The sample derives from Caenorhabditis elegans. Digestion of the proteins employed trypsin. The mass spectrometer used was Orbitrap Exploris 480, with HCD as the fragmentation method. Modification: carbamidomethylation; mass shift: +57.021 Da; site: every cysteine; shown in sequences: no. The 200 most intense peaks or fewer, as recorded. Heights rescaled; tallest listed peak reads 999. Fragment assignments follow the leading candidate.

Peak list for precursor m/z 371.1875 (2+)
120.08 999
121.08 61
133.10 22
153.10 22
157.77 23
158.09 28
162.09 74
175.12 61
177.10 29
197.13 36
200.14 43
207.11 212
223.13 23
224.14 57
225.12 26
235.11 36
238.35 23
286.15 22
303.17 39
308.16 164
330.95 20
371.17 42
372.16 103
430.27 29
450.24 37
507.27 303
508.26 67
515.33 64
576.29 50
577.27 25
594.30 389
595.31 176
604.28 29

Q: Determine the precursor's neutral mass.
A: Using (m/z − 1.00728) × 2, the mass is 740.360 Da.

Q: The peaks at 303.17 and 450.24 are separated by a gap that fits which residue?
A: A residue mass of 147.07, that of phenylalanine (F), matches the observed gap of 147.07.

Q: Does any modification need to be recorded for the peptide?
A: No, nothing to report.

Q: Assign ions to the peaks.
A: 175.12 = y1 +R | 303.17 = y3 +GA | 450.24 = y4 +F | 507.27 = y5 +G | 594.30 = y6 +S | 235.11 = b2 +FS | 158.09 = y1-NH3 | 286.15 = y3-NH3 | 576.29 = y6-H2O | 577.27 = y6-NH3 | 207.11 = a2 | 120.08 = imm F | 121.08 = imm F 13C | 508.26 = y5 13C

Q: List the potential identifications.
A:
  FSGFGAR - 99%

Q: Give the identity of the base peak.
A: The peak at m/z 120.08 is the ion imm F, which here means the immonium ion of phenylalanine.